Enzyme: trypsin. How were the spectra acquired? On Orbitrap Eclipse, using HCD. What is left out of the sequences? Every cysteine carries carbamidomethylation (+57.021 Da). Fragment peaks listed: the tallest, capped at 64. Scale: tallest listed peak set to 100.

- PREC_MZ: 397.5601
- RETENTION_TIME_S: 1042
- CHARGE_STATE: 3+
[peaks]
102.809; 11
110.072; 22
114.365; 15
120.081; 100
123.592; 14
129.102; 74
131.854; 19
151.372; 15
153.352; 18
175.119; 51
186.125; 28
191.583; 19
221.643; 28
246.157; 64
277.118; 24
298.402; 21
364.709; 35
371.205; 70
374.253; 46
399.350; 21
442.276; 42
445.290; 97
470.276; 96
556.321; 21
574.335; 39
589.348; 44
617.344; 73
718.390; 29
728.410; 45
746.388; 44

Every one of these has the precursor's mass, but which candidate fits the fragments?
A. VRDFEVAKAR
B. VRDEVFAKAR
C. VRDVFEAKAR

Option C. Matching b and y ions: 6 for A, 6 for B and 9 for C.

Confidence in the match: confident
Fragment matches: b2-NH3++ 120.08, y1+ 175.12, y2+ 246.16, int. FE 277.12, b3+ 371.21, y3+ 374.25, a4+ 442.28, y4+ 445.29, b4+ 470.28, y5-H2O+ 556.32, y5+ 574.34, a5+ 589.35, b5+ 617.34, a6+ 718.39, b6+ 746.39